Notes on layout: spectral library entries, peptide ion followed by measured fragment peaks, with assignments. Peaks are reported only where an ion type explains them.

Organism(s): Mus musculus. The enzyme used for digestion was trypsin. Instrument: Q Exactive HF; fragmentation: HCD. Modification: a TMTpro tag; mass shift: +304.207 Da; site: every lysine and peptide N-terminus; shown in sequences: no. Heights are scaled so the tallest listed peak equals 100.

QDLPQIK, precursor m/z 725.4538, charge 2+
101.072: I = 2 [Q immonium]
226.119: I = 10 [int PQ]
305.214: I = 10 [intact tag]
339.203: I = 6 [int LPQ]
405.279: I = 6 [a1]
433.274: I = 15 [b1]
451.321: I = 34 [y1]
531.275: I = 2 [b2-NH3]
548.302: I = 100 [b2]
564.406: I = 19 [y2]
633.392: I = 15 [a3]
661.386: I = 49 [b3]
675.438: I = 4 [y3-NH3]
692.465: I = 5 [y3]
758.438: I = 4 [b4]
771.507: I = 2 [y4-H2O]
772.491: I = 2 [y4-NH3]
789.518: I = 79 [y4]
858.503: I = 5 [a5]
886.499: I = 21 [b5]
902.602: I = 16 [y5]
971.587: I = 3 [a6]
999.582: I = 11 [b6]
1017.634: I = 6 [y6]
Confidence: 99%

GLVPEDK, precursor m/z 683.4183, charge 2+
197.129: I = 2 [int VP]
305.215: I = 13 [intact tag]
342.131: I = 3 [int PED]
362.237: I = 22 [b1]
447.326: I = 18 [a2]
451.321: I = 30 [y1]
475.321: I = 72 [b2]
546.396: I = 18 [a3]
566.349: I = 14 [y2]
574.391: I = 72 [b3]
695.392: I = 4 [y3]
774.435: I = 3 [y4-H2O]
792.446: I = 100 [y4]
800.487: I = 4 [b5]
891.514: I = 9 [y5]
915.515: I = 11 [b6]
1004.599: I = 1 [y6]
Confidence: 99%

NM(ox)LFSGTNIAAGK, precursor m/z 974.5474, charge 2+
305.215: I = 27 [intact tag]
391.263: I = 24 [a1]
419.258: I = 57 [b1]
451.321: I = 34 [y1]
502.296: I = 36 [b2-CH4SO]
508.343: I = 100 [y2]
561.370: I = 9 [y3-H2O]
566.295: I = 25 [b2]
579.381: I = 84 [y3]
615.381: I = 45 [b3-CH4SO]
650.418: I = 79 [y4]
651.385: I = 14 [a3]
679.379: I = 27 [b3]
762.450: I = 39 [b4-CH4SO]
763.504: I = 23 [y5]
798.455: I = 9 [a4]
826.449: I = 21 [b4]
849.482: I = 21 [b5-CH4SO]
877.546: I = 27 [y6]
906.503: I = 10 [b6-CH4SO]
913.482: I = 9 [b5]
942.549: I = 74 [p-CH4SO++]
978.594: I = 12 [y7]
1007.553: I = 12 [b7-CH4SO]
1035.615: I = 30 [y8]
1071.550: I = 6 [b7]
1121.595: I = 37 [b8-CH4SO]
1122.653: I = 28 [y9]
1185.594: I = 17 [b8]
1234.678: I = 30 [b9-CH4SO]
1269.717: I = 18 [y10]
1298.678: I = 12 [b9]
1305.716: I = 23 [b10-CH4SO]
1369.716: I = 6 [b10]
1376.753: I = 14 [b11-CH4SO]
1382.799: I = 7 [y11]
1433.781: I = 5 [b12-CH4SO]
1465.839: I = 6 [y12-CH4SO]
Confidence: 99%

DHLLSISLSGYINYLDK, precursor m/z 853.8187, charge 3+
110.072: I = 58 [H immonium]
136.076: I = 26 [Y immonium]
173.129: I = 4 [int LS-CO]
201.124: I = 9 [int LS]
229.119: I = 4 [int LD]
279.155: I = 15 [b2++]
305.215: I = 46 [intact tag]
335.697: I = 34 [b3++]
391.198: I = 4 [int YIN]
392.238: I = 24 [b4++]
420.242: I = 19 [b1]
426.750: I = 65 [b5-H2O++]
435.755: I = 35 [b5++]
451.321: I = 100 [y1]
483.292: I = 22 [b6-H2O++]
492.297: I = 4 [b6++]
526.308: I = 4 [y6-H2O++]
526.808: I = 63 [b7-H2O++]
535.814: I = 15 [b7++]
557.302: I = 40 [b2]
566.349: I = 32 [y2]
583.350: I = 13 [b8-H2O++]
626.867: I = 8 [b9-H2O++]
655.378: I = 13 [b10-H2O++]
664.384: I = 7 [b10++]
670.387: I = 23 [b3]
679.434: I = 23 [y3]
783.473: I = 19 [b4]
842.499: I = 17 [y4]
870.503: I = 14 [b5]
956.541: I = 10 [y5]
1052.608: I = 4 [b7-H2O]
Confidence: 99%

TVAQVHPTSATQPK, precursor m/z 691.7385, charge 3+
101.072: I = 4 [Q immonium]
110.072: I = 67 [H immonium]
171.113: I = 4 [int VA]
181.098: I = 2 [int PT-H2O]
199.108: I = 4 [int PT]
200.104: I = 2 [int AQ]
230.114: I = 2 [int TQ]
235.120: I = 9 [int HP]
268.130: I = 5 [int PTS-H2O]
286.140: I = 3 [int PTS]
299.172: I = 2 [int VAQ]
305.215: I = 5 [intact tag]
357.178: I = 3 [int PTSA]
406.263: I = 10 [b1]
451.321: I = 10 [y1]
458.226: I = 2 [int PTSAT]
470.782: I = 11 [b6++]
477.337: I = 2 [a2]
505.332: I = 16 [b2]
548.375: I = 100 [y2]
560.827: I = 3 [b8-H2O++]
569.833: I = 2 [b8++]
576.370: I = 23 [b3]
586.285: I = 4 [int PTSATQ]
604.344: I = 3 [b9-H2O++]
613.349: I = 3 [b9++]
626.854: I = 2 [y9-H2O++]
639.863: I = 3 [b10-H2O++]
658.425: I = 5 [y3-H2O]
659.406: I = 9 [y3-NH3]
676.434: I = 11 [y3]
704.429: I = 75 [b4]
754.415: I = 2 [b12-H2O++]
763.422: I = 2 [b12++]
775.503: I = 10 [a5]
777.482: I = 9 [y4]
803.498: I = 59 [b5]
848.520: I = 4 [y5]
912.563: I = 7 [a6]
935.552: I = 6 [y6]
940.558: I = 15 [b6]
1036.600: I = 4 [y7]
1115.643: I = 2 [y8-H2O]
1133.653: I = 13 [y8]
Confidence: 99%